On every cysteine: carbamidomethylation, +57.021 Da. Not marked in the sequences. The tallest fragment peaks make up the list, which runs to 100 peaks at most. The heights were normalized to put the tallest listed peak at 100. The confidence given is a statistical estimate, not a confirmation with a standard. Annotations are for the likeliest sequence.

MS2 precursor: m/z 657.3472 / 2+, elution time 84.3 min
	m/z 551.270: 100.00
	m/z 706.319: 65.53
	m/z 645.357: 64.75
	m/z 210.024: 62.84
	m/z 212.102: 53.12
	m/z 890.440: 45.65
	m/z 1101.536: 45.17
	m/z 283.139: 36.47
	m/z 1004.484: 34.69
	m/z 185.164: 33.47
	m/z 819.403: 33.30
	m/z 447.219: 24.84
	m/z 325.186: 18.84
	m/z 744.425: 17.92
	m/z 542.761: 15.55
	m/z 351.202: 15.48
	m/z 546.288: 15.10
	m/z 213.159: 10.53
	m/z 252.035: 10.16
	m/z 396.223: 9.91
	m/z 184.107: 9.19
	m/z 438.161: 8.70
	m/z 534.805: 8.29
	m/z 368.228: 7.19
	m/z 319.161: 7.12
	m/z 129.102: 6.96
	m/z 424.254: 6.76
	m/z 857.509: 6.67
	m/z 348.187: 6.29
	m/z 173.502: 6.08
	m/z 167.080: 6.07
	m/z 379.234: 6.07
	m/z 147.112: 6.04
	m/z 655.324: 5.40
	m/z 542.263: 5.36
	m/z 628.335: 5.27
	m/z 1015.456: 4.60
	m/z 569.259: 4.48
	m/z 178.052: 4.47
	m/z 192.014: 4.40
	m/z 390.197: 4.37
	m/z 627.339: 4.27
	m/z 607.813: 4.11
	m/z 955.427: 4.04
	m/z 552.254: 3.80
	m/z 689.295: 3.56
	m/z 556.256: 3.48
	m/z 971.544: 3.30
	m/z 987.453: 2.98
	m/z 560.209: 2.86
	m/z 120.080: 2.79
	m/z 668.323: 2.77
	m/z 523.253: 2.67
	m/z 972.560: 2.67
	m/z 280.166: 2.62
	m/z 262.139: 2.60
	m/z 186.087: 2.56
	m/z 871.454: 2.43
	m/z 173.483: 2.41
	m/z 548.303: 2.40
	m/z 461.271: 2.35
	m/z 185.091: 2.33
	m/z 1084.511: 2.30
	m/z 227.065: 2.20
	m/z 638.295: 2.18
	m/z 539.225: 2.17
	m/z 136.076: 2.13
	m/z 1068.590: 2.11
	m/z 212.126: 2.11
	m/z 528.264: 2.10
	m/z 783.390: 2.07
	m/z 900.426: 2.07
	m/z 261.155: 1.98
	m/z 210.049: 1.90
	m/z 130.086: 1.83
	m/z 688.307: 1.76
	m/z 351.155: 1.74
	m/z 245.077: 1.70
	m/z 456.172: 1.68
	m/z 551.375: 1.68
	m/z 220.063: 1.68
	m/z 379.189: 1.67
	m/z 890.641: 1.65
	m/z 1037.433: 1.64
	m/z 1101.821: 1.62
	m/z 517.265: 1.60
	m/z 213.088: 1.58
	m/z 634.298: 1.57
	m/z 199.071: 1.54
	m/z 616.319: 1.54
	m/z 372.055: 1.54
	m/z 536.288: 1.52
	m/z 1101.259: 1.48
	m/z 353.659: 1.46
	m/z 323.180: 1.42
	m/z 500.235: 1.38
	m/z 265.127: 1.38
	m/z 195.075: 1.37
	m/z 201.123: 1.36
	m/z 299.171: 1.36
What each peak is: 147.11 y1+ +K, 262.14 y2+ +D, 319.16 y3+ +G, 390.20 y4+ +A, 447.22 y5+ +G, 546.29 y6+ +V, 706.32 y7+ +C, 353.66 y7++, 819.40 y8+ +I, 890.44 y9+ +A, 1004.48 y10+ +N, 1101.54 y11+ +P, 551.27 y11++, 607.81 y12++ +L, 213.16 b2+ +VL, 424.25 b4+ +PN, 129.10 y1-H2O+, 130.09 y1-NH3+, 688.31 y7-H2O+, 689.30 y7-NH3+, 987.45 y10-NH3+, 1084.51 y11-NH3+, 542.26 y11-H2O++, 542.76 y11-NH3++, 185.16 a2+, 184.11 int PN-CO, 186.09 int NA, 212.10 int PN, 283.14 int PNA, 299.17 int NAI, 325.19 int LPN, 396.22 int LPNA, 556.26 int PNAIC, 655.32 int PNAICV
Suggested sequence: VLPNAICVGAGDK
Est. probability: 99%
Also possible: -
Calculated monoisotopic mass: 1312.6809 Da; Error: -0.8 ppm; Bonds covered: 12 of 12; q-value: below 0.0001; Species: Mus musculus; Measured neutral mass: 1312.680 Da; Order not fixed by the main ion series: none

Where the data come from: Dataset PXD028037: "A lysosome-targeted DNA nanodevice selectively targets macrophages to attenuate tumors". Source species: Mus musculus. Cleavage enzyme: trypsin. Run on Orbitrap Fusion Lumos, fragmented with HCD.